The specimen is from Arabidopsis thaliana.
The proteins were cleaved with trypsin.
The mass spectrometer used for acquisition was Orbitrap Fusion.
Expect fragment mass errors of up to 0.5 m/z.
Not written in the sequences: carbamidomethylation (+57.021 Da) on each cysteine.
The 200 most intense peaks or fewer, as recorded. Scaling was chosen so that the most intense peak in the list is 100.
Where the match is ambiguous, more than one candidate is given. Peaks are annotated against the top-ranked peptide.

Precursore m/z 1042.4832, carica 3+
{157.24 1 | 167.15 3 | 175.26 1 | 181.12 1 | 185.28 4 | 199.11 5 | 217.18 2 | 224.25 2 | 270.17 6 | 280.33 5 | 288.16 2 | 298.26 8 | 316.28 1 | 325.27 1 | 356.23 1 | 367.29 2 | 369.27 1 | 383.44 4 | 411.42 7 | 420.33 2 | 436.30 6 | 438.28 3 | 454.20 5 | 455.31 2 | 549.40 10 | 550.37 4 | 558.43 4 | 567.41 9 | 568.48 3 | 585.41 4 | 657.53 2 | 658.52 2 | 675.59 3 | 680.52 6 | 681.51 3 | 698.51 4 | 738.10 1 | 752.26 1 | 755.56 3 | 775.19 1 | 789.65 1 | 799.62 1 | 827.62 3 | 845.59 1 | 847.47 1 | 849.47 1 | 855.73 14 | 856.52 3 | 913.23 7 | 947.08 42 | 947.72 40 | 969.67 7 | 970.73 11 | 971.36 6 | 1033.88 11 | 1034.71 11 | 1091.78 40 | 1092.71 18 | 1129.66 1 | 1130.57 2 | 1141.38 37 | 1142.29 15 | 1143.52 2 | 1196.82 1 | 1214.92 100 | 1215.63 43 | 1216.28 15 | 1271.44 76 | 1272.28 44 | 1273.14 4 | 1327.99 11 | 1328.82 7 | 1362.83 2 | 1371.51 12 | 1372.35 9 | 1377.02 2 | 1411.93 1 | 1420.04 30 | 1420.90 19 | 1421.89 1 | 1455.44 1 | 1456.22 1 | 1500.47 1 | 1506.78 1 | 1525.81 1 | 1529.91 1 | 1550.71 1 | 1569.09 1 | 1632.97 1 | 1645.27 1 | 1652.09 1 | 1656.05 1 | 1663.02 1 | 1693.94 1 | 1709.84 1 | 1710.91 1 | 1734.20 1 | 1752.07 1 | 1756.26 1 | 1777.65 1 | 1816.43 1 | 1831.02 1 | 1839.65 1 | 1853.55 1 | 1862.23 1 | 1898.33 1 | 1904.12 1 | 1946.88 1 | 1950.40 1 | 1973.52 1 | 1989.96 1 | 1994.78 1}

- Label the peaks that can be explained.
  167.15 -> y3++; 199.11 -> b2-H2O; 270.17 -> b3-H2O; 288.16 -> b3; 367.29 -> b4-H2O; 454.20 -> b5-H2O; 455.31 -> b5-H2O iso1; 549.40 -> y5; 550.37 -> y5 iso1; 567.41 -> b6-H2O; 568.48 -> b6-H2O iso1; 585.41 -> b6; 675.59 -> y13++; 680.52 -> b7-H2O; 681.51 -> b7-H2O iso1; 698.51 -> b7; 755.56 -> y14++; 827.62 -> b8-H2O; 855.73 -> y16++; 913.23 -> y17++; 947.08 -> y26+++; 969.67 -> y18++; 970.73 -> y27+++; 1033.88 -> y19++; 1091.78 -> y20++; 1141.38 -> y21++; 1214.92 -> y22++; 1215.63 -> b23-H2O++; 1271.44 -> y23++; 1327.99 -> y24++; 1371.51 -> y25++; 1420.04 -> y26++

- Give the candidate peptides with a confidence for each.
  - ESAPSIIFVDEIDSLCGTRGEGNESEASR | high

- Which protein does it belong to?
  Protein SUPPRESSOR OF K(+) TRANSPORT GROWTH DEFECT 1 (SKD1, Q9ZNT0), residues 222 to 250.